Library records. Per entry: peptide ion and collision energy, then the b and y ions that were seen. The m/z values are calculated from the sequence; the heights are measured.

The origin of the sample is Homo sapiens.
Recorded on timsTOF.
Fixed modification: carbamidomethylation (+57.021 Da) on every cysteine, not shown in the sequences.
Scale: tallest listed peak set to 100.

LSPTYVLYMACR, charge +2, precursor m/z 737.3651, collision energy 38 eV
335.150|46 <y2>
399.224|13 <b4>
406.187|39 <y3>
537.227|48 <y4>
562.287|26 <b5>
661.356|34 <b6>
700.291|36 <y5>
774.440|29 <b7>
813.375|100 <y6>
912.443|73 <y7>
1068.543|25 <b9>
1075.506|72 <y8>
1176.554|25 <y9>
1273.607|28 <y10>

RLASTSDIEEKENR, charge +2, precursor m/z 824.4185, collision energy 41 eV
418.204|77 <y3>
546.299|100 <y4>
675.342|99 <y5>
731.368|77 <b7>
804.385|29 <y6>
973.495|74 <b9>

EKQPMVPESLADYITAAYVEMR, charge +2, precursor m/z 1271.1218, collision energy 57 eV
386.203|73 <b3>
435.202|90 <y3>
534.270|75 <y4>
614.297|58 <b5>
697.334|95 <y5>
713.365|100 <b6>
768.371|89 <y6>
1053.540|54 <y9>
1331.630|63 <y11>